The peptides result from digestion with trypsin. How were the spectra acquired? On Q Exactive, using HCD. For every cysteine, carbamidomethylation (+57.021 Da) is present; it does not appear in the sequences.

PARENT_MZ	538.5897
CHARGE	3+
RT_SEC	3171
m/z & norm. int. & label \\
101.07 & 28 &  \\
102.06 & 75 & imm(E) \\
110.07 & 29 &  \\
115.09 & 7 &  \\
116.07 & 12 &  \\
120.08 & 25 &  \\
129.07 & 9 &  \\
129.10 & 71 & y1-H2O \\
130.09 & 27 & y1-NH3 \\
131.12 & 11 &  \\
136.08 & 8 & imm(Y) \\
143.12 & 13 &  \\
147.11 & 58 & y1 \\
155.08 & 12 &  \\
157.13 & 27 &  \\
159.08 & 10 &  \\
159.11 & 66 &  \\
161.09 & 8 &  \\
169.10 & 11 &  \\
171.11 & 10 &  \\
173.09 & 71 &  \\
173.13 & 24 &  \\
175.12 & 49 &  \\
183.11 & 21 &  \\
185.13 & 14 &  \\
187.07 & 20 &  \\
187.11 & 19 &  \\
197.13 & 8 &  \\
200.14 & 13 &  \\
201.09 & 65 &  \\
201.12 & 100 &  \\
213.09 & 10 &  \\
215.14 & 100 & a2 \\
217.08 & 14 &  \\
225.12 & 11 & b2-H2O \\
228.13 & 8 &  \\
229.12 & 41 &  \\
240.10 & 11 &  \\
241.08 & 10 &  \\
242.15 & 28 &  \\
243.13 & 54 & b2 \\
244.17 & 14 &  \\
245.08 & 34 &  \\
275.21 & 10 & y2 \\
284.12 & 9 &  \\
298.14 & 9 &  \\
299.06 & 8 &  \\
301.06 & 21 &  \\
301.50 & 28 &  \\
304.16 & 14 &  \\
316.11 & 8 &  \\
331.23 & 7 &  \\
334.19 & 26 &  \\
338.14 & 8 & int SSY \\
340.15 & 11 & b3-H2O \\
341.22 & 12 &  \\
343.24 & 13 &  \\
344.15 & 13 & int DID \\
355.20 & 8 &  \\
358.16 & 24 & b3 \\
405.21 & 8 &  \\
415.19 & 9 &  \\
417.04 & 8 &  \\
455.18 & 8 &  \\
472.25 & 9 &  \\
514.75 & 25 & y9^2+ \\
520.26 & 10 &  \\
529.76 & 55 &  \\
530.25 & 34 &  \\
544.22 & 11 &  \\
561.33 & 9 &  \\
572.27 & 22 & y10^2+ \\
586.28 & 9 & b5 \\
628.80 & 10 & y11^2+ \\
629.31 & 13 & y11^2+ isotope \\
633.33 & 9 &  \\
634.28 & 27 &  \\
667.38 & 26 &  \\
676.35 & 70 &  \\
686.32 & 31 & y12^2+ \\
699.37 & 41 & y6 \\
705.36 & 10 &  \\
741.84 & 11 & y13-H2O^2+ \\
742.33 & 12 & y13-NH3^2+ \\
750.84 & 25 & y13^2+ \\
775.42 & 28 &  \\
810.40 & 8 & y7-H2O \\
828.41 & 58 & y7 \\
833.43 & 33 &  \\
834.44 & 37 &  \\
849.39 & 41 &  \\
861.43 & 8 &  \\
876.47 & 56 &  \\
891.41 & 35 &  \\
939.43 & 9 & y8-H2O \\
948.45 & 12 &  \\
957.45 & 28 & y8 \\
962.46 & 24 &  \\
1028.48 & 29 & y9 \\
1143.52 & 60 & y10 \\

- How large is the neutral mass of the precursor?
  Take the m/z, subtract 1.00728, multiply what remains by 3, and you get 1612.747 Da.

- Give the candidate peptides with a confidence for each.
  IEDIDAEESSSYKK (prob. 99%)

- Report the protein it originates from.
  Probable RNA-binding protein 19 (RBM19, A0A8V0X7Q9, Gallus gallus), residues 496 to 509 (not unique: other genes encoding it, 1).